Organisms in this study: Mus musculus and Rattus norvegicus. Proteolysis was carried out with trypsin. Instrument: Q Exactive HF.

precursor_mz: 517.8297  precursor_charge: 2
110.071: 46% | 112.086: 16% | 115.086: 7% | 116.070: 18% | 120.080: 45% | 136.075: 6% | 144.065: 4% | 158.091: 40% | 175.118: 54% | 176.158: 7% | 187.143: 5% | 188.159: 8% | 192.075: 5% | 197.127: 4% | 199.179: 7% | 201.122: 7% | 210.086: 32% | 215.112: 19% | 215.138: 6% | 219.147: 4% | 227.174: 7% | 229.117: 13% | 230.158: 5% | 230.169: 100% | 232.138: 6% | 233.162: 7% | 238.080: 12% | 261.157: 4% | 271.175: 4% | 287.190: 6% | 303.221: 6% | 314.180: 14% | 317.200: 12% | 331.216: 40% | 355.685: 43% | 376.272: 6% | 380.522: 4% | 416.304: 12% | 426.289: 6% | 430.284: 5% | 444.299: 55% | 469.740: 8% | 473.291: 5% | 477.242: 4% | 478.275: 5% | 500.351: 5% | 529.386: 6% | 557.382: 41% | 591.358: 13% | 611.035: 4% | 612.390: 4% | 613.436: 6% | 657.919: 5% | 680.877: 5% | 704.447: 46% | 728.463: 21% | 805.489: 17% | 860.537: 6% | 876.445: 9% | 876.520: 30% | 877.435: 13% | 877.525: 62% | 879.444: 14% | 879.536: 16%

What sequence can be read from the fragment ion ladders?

For precursor m/z 517.8297 and charge 2+: neutral mass 1033.645 Da.

y ions in order from the C-terminus, measured from water plus a proton (19.018):
y1 175.118: +156.100 = R
y2 232.138: +57.020 = G
y4 478.275: +246.137 = possibly F + V (order not shown)
y5 591.358: +113.083 = L/I
From the last y ion to the intact peptide (MH+): 443.29 = possibly L/I + T, after taking off the terminal +229.16 (order not shown)

From a start of one proton (1.007), the b ions read from the N-terminal end:
b1 331.216: +330.209 = T with the terminal +229.16
b2 444.299: +113.083 = L/I
b3 557.382: +113.083 = L/I
b4 704.447: +147.065 = F
b? 860.537: +156.090 = possibly R, or G + V (order not shown)
Step from the final b ion to the whole peptide (MH+ - H2O): 156.10 = R

Across the two ladders, b 704.447 to the complement of y 232.138: 99.07 = V

Matched to (tmt)-TILFVGR, 1033.649 Da calc. The ladders do not distinguish L from I.

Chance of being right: 0.99
Peak labels:
m/z 112.086: immonium R-NH3
m/z 120.080: immonium F
m/z 158.091: y1-NH3
m/z 175.118: y1
m/z 215.112: y2-NH3
m/z 230.169: tag ion
m/z 232.138: y2
m/z 303.221: a1
m/z 314.180: y3-NH3
m/z 331.216: b1
m/z 416.304: a2
m/z 426.289: b2-H2O
m/z 444.299: b2
m/z 478.275: y4
m/z 529.386: a3
m/z 557.382: b3
m/z 591.358: y5
m/z 704.447: b4
m/z 860.537: b6